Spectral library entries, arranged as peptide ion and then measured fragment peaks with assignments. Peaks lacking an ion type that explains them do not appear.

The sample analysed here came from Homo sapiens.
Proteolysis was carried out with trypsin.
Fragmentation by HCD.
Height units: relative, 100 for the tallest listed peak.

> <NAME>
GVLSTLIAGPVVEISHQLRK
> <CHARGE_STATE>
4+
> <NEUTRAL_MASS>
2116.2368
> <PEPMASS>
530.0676
n  M/Z  I(rel) (%)  assignment
1  110.072  8  immonium H
2  127.087  5  int(GP-CO)
3  129.102  100  a2
4  155.082  10  int(GP)
5  157.097  38  b2
6  169.133  14  int(PV-CO)
7  173.128  4  int(LS-CO)
8  187.144  12  int(TL-CO)
9  189.087  4  int(ST)
10  197.128  12  int(PV)
11  201.124  11  int(LS)
12  215.139  11  int(TL)
13  254.151  7  int(GPV)
14  270.181  15  b3
15  284.161  27  int(LST-H2O)
16  302.170  10  int(LST)
17  325.186  8  int(AGPV)
18  415.253  9  int(LSTL)
19  435.927  28  y11+++
20  440.252  5  b5-H2O
21  454.933  8  y12+++
22  505.790  10  y8++
23  553.330  12  b6-H2O
24  555.325  43  y9++
25  571.343  12  b6
26  604.859  14  y10++
27  605.358  16  y10++ 13C
28  653.385  52  y11++
29  681.897  79  y12++
30  708.906  5  y13-NH3++
31  717.415  100  y13++
32  768.447  16  y6
33  773.958  39  y14++
34  830.494  11  y15++
35  881.528  19  y7
36  1010.581  19  y8
37  1109.644  14  y9
Conf.: 0.99

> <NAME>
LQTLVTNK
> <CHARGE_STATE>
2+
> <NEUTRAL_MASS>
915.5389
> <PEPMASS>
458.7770
n  M/Z  I(rel) (%)  assignment
1  72.082  14  immonium V
2  74.061  4  immonium T
3  84.045  6  immonium Q-NH3
4  84.081  14  immonium K-NH3
5  86.097  100  immonium L/I
6  101.072  6  immonium Q
7  129.102  43  y1-H2O
8  130.086  6  y1-NH3
9  147.113  12  y1
10  197.128  3  int(TL-H2O)
11  215.139  5  int(TL)
12  225.123  12  b2-NH3
13  242.150  26  b2
14  261.156  7  y2
15  325.187  3  b3-H2O
16  343.197  4  b3
17  362.203  15  y3
18  393.229  7  y7-H2O++
19  449.767  4  precursor-H2O++
20  450.266  4  precursor-NH3++
21  461.272  16  y4
22  675.404  36  y6
23  786.437  5  y7-NH3
24  803.455  3  y7
Conf.: 0.99

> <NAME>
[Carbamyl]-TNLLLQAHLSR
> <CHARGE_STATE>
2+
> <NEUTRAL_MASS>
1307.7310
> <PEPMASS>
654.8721
n  M/Z  I(rel) (%)  assignment
1  200.139  6  int(NL-CO)
2  228.133  6  int(NL)
3  241.092  41  b2-H2O
4  259.103  33  b2
5  262.150  11  y2
6  344.192  25  a3
7  372.187  76  b3
8  375.234  8  y3
9  412.739  6  y7++
10  469.279  16  y8++
11  485.271  26  b4
12  512.293  22  y4
13  517.312  7  y9-NH3++
14  525.825  7  y9++
15  582.846  9  y10++
16  583.331  40  y5
17  598.353  5  b5
18  694.357  6  y6-NH3
19  711.387  60  y6
20  824.471  100  y7
21  920.537  4  y8-NH3
22  937.554  80  y8
23  1050.640  12  y9
Conf.: 0.99

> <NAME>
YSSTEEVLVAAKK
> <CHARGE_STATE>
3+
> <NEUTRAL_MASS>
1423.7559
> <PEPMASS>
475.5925
n  M/Z  I(rel) (%)  assignment
1  102.055  19  immonium E
2  129.102  100  y1-H2O
3  130.086  22  y1-NH3
4  136.076  84  immonium Y
5  147.113  25  y1
6  223.108  16  a2
7  251.103  4  b2
8  275.208  11  y2
9  284.197  5  int(LVA)
10  346.244  8  y3
11  360.140  4  int(TEE)
12  417.282  23  y4
13  516.350  20  y5
14  629.434  16  y6
15  728.503  7  y7
16  857.545  6  y8
Conf.: 0.99